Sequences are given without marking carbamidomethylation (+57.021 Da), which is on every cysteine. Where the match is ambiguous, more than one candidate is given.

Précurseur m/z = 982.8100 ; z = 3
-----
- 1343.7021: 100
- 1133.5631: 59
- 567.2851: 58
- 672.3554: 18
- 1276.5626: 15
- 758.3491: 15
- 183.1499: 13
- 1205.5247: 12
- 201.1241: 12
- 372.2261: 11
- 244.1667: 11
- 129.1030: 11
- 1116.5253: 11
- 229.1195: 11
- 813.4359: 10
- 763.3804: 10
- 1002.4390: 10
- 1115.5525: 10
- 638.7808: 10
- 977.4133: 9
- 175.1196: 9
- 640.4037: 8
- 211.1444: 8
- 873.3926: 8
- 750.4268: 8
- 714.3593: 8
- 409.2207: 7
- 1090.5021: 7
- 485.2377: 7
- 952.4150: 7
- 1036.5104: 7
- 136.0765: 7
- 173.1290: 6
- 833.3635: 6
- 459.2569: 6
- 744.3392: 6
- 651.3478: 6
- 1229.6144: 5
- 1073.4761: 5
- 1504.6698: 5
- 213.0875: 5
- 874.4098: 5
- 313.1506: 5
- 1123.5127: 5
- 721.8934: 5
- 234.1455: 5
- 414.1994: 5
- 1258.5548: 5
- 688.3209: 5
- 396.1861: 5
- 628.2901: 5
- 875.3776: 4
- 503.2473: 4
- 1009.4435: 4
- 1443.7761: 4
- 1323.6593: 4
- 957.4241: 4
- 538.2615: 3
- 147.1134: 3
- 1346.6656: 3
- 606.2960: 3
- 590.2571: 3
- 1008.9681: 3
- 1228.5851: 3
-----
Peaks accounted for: {"175.1196": "y1 +R", "409.2207": "y3 +FS", "538.2615": "y4 +E", "651.3478": "y5 +L", "750.4268": "y6 +V", "1036.5104": "y9 +GND", "1133.5631": "y10 +P", "567.2851": "y10²⁺", "1343.7021": "y12 +PL", "672.3554": "y12²⁺", "721.8934": "y13²⁺ +V", "503.2473": "b6", "977.4133": "b10", "1090.5021": "b11 +I", "1205.5247": "b12 +D", "1276.5626": "b13 +A", "1504.6698": "b15 +VE", "1115.5525": "y10-H2O", "1116.5253": "y10-NH3", "1229.6144": "y11-NH3", "313.1506": "b4-H2O", "414.1994": "b5-H2O", "485.2377": "b6-H2O", "1258.5548": "b13-H2O", "183.1499": "internal PL-CO", "201.1241": "internal DI-CO", "211.1444": "internal PL", "229.1195": "internal DI"}
Assignment: ASTATAEETDIDAVEVPLPGNDVLEFSR, 0.99
PTMs: none; Error: -2.0 ppm; Matched intensity: 65%; Protein match: Carboxyl-terminal PDZ ligand of neuronal nitric oxide synthase protein (NOS1AP, O75052); Location: 208-235; Protein's organism: Homo sapiens; Measured neutral mass: 2945.408 Da; Order taken from the database: A1-A6, E7-D10, V14-E15, P17-L18, G20-D22, F26-S27

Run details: The sample is from Homo sapiens. Proteolytic enzyme: trypsin. The technique used to fragment the peptides was HCD.